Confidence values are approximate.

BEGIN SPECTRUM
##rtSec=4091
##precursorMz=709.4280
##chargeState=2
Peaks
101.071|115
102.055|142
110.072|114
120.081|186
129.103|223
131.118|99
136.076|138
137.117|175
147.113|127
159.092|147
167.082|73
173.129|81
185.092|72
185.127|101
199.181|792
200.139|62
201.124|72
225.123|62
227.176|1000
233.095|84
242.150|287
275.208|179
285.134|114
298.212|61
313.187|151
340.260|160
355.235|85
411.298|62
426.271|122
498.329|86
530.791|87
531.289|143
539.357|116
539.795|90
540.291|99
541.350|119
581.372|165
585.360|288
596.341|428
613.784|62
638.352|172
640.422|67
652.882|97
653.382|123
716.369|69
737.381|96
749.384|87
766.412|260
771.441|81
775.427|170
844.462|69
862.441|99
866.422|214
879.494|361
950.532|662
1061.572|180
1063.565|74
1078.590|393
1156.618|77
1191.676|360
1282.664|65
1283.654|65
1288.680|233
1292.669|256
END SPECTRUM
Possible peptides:
1. LLLQAIQSFEKK | 99%
Mods: none | Formula: C66H112N16O18 | Calculated mass: 1416.8341 Da | Explained intensity: 65% | Species: Homo sapiens | Neutral mass: 1416.841 Da | Residues the ladder does not order: S8-E10
Annotation:
ion	m/z
b2+	227.176
a2+	199.181
y8+	950.532
y10++	596.341
y9+	1078.590
y7+	879.494
y10+	1191.676
internal-LQ	242.150
y6+	766.412
y1-H2O+	129.103
immonium F	120.081
y9-NH3+	1061.572
y2+	275.208
y5+	638.352
b3+	340.260
internal-LQA	313.187
y9-NH3++	531.289
immonium E	102.055
y1+	147.113
y11++ M+1	653.382
internal-LLQA	426.271
b5+	539.357
immonium Q	101.071
internal-AI	185.127
y11++	652.882
y9++	539.795
y9-H2O++	530.791
y6-NH3+	749.384
internal-LLQ	355.235

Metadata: The sample under study is from Homo sapiens. Experimental condition: extract: whole proteome; method: triplex SILAC (light/medium/heavy), basic reversed-phase fractionation, Q Exactive; silac mix: light DMSO, medium lenalidomide 1 uM, heavy lenalidomide 10 uM; fraction: 08. Digestion of the proteins employed trypsin. Dissociation method: HCD.